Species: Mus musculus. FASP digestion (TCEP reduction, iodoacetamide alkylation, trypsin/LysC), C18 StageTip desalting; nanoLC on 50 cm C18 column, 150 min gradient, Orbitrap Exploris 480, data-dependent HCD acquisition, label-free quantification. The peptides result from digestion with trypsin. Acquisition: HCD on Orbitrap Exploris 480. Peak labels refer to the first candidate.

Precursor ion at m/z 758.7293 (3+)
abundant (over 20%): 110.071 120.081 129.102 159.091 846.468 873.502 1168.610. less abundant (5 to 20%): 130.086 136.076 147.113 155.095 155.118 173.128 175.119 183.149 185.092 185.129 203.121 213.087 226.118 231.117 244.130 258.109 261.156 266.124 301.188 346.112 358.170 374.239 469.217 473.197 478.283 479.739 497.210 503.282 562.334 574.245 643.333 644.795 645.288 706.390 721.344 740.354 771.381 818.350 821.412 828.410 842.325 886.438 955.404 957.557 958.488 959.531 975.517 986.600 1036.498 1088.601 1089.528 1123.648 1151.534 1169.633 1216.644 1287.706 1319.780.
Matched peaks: 147.113 y1; 261.156 y2; 374.239 y3; 503.282 y4; 873.502 y8; 986.600 y9; 1123.648 y10; 562.334 y10++; 1319.780 y12; 213.087 b2; 497.210 b4; 842.325 b7; 955.404 b8; 1151.534 b10; 644.795 b11++; 886.438 b16++; 129.102 y1-H2O; 130.086 y1-NH3; 244.130 y2-NH3; 721.344 b13-NH3++; 771.381 b14-H2O++; 828.410 b15-NH3++; 185.092 a2; 469.217 a4; 110.071 Imm-H; 120.081 Imm-F
Peptide call: DPFHANC[Carbamidomethyl]LPVHIGTLVELNK [confident, 99%]
Modifications: carbamidomethylation on C7; Calculated monoisotopic mass: 2273.1627 Da; Precursor error: +1.5 ppm; Explained intensity: 50%; Bond coverage: 11 of 19; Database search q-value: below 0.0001; Measured neutral mass: 2273.166 Da; Order not fixed by the main ion series: D1-P2, F3-H4, A5-C7, P9-V10, G13-V16
Another precursor seems to contribute: VMAGALEGDLFIGPK (2+, m/z 759.40): 231.117 b2; 301.188 y3; 846.468 y8; 975.517 y9; 1088.601 y10